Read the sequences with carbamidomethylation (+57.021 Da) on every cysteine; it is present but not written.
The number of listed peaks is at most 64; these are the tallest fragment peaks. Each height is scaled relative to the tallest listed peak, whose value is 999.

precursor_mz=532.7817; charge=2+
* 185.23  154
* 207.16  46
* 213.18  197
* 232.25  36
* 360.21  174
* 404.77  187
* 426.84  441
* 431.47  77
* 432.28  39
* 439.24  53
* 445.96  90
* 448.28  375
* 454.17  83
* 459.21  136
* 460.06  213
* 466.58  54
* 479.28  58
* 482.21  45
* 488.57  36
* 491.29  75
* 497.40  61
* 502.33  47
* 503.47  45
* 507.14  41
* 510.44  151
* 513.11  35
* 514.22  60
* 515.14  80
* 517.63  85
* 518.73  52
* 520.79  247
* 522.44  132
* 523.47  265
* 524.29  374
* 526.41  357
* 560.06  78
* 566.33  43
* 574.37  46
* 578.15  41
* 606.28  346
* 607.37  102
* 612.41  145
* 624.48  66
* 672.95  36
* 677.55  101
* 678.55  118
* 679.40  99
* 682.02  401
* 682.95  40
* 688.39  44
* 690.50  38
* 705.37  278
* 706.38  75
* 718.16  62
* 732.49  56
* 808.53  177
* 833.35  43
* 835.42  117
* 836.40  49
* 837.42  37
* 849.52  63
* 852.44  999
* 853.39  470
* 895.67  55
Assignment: LVFVDMQGR
Probability correct: 99%
Modified residues: none; Elemental formula: C47H77N13O13S; Calculated monoisotopic mass: 1063.5485 Da; Explained intensity: 41%; Measured neutral mass: 1063.549 Da; Order taken from the database: L1-V2, F3-V4, M6-Q7, G8-R9
Ions assigned:
- a2, 185.23
- b2, 213.18
- y2, 232.25
- y3 or b3, 360.21
- y7^2, 426.84
- b4, 459.21
- y4, 491.29
- b5, 574.37
- y5, 606.28
- y5+i, 607.37
- y6 or b6, 705.37
- b7, 833.35
- y7-17, 835.42
- y7-17+i, 836.40
- y7, 852.44
- y7+i, 853.39

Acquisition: The biological source of the sample is Ceratopteris richardii. Sample conditions: run type: fraction series; material: frond extract; extract: native extract, size exclusion chromatography. The peptides result from digestion with trypsin. The measurements were made on Orbitrap Fusion. Fragments were measured at unit resolution, so match them within 0.5 m/z.